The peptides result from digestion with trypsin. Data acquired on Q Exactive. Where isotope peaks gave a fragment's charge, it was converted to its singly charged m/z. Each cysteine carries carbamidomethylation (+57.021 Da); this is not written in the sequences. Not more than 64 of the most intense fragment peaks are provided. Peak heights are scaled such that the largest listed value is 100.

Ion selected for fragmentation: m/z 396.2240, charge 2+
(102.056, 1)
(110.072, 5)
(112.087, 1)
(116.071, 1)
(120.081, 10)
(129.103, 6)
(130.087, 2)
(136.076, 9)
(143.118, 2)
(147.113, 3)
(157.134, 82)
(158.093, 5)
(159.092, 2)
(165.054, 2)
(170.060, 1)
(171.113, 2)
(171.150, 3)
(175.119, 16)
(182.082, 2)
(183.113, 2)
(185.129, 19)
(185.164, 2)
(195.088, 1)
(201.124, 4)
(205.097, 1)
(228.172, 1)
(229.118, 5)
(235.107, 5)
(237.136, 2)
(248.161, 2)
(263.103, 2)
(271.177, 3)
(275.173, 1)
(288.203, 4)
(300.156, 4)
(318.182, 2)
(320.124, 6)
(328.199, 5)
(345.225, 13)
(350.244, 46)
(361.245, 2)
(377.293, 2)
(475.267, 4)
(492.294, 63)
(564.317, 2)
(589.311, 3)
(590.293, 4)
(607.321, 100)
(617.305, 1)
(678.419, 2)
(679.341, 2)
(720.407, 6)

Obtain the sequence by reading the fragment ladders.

With m/z 396.2240 and charge 2+, the precursor has a neutral mass of 790.433 Da.

y series, read from the C-terminus, beginning at water plus a proton (19.018):
y1 175.119: +156.101 = R
y2 288.203: +113.084 = L/I
y3 345.225: +57.022 = G
y4 492.294: +147.069 = F
y5 607.321: +115.027 = D
y6 720.407: +113.086 = L/I
Interval from the last y ion to the full peptide (MH+): 71.03 = A

For the b series, read from the N-terminus and start from a proton (1.007):
b2 185.129: +184.122 = maybe A + L/I; order not shown
b3 300.156: +115.027 = D

This spectrum was matched to ALDFGLR, which has a computed mass of 790.434 Da. The masses do not tell L from I, so that choice is not read from the ladders.

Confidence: 99%
Fragment ions: y5 = 607.321; a2 = 157.134; y4 = 492.294; b2 = 185.129; y1 = 175.119; y3 = 345.225; F immonium = 120.081; internal DFG = 320.124; y6 = 720.407; y3-NH3 = 328.199; internal LD = 229.118; internal DF-CO = 235.107; y1-NH3 = 158.093; b3 = 300.156; y5-NH3 = 590.293; internal LD-CO = 201.124; y2 = 288.203; y4-NH3 = 475.267; y2-NH3 = 271.177; y5-H2O = 589.311; internal FGL = 318.182; internal GL = 171.113; internal DF = 263.103; internal GL-CO = 143.118; internal FG = 205.097; R-NH3 immonium = 112.087